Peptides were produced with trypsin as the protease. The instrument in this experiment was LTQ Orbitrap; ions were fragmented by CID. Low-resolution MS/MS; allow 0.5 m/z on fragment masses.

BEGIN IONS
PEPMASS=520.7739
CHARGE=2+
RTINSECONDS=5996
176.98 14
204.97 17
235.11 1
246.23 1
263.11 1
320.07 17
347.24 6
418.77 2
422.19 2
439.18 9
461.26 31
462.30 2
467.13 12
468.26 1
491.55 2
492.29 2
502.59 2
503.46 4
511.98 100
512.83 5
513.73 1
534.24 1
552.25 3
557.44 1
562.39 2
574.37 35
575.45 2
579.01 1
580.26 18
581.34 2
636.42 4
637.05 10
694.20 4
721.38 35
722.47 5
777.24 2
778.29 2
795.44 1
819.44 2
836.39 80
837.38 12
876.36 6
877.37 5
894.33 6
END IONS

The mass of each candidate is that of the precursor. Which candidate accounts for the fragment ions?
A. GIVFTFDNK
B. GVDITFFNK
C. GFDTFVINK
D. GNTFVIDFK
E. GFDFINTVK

E, namely GFDFINTVK.

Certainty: confident
Ions assigned: 176.98 a2 | 204.97 b2 | 320.07 b3 | 347.24 y3 | 418.77 y7²⁺ | 439.18 a4 | 461.26 y4 | 462.30 y4 13C | 467.13 b4 | 468.26 b4 13C | 492.29 y8²⁺ | 511.98 parent-H2O²⁺ | 552.25 a5 | 574.37 y5 | 575.45 y5 13C | 580.26 b5 | 581.34 b5 13C | 694.20 b6 | 721.38 y6 | 722.47 y6 13C | 836.39 y7 | 837.38 y7 13C | 876.36 b8-H2O | 894.33 b8